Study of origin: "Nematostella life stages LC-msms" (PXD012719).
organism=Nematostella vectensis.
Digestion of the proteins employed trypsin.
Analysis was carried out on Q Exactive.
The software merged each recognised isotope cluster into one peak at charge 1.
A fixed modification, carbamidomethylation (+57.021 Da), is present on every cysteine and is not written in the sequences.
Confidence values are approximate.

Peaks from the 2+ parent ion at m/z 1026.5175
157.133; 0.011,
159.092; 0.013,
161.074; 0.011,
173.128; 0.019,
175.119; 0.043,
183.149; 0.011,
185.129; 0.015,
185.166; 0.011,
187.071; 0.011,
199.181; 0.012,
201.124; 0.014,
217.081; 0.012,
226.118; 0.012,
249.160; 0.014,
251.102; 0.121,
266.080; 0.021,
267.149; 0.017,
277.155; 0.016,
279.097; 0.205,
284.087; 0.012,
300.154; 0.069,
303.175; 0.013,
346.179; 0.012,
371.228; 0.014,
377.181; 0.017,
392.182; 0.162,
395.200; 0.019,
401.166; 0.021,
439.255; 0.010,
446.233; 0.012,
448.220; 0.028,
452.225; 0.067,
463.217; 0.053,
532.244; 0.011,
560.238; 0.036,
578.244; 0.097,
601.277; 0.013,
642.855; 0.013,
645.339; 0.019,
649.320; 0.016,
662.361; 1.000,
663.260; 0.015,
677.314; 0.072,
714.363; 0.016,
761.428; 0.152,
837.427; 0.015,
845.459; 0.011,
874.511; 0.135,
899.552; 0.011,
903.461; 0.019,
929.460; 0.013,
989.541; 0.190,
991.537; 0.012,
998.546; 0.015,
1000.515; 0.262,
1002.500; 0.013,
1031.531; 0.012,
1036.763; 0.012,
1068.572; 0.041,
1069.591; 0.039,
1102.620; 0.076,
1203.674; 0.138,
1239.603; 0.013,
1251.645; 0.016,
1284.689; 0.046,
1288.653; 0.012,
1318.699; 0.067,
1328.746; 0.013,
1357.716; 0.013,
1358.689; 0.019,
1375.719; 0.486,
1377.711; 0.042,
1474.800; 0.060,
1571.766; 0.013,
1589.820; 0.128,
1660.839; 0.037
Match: DYLADVGDTLDLVPIGGYR, 99%
Molecular formula: C92H142N22O31; Theoretical neutral mass: 2051.0211 Da; Matched intensity: 78%; Bonds covered: 15 of 18; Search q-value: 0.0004; Source protein: DNA ligase (NEMVEDRAFT_v1g188209, A7SCK7)
Peak assignments: 662.361 y6+; 1375.719 y13+; 279.097 b2+; 989.541 y9+; 392.182 b3+; 761.428 y7+; 1203.674 y11+; 874.511 y8+; 1589.820 y15+; 251.102 a2+; 578.244 b5+; 1102.620 y10+; 677.314 b6+; 300.154 internal-LAD; 452.225 y4+; 1318.699 y12+; 1474.800 y14+; 463.217 b4+; 175.119 y1+; 1660.839 y16+; 560.238 b5-H2O+; 645.339 y6-NH3+; 1358.689 y13-NH3+; 395.200 y3+; 277.155 internal-YL; 649.320 a6+; 185.129 internal-LA; 249.160 internal-YL-CO; 1357.716 y13-H2O+; 217.081 internal-DT; 157.133 internal-LA-CO; 187.071 internal-AD